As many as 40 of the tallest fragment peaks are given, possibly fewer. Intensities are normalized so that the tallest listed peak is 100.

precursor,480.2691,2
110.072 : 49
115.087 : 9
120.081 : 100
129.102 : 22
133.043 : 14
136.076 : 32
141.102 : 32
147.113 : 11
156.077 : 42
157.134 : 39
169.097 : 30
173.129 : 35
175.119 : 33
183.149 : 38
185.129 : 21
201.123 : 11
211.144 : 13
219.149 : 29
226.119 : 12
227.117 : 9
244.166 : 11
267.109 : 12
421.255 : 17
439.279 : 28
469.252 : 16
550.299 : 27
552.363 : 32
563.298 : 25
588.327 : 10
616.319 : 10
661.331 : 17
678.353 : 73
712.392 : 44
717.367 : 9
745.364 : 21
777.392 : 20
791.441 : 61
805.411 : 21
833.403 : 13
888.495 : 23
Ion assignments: 120.081 (Imm-F), 141.102 (a2), 169.097 (b2), 175.119 (y1), 421.255 (y3), 550.299 (y4), 661.331 (y5-17), 678.353 (y5), 791.441 (y6), 888.495 (y7)
Match: APLQEVFR
Probability: 0.99
Elemental formula: C44H70N12O12
Calculated monoisotopic mass: 958.5236 Da
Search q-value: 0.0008
Residues whose order the peaks leave open: V6-F7

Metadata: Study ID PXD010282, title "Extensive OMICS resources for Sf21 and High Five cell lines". Organisms in this study: Spodoptera frugiperda and Trichoplusia ni. The protein sample was treated with trypsin for digestion. Charge deconvolution was applied to those fragments whose charge was readable.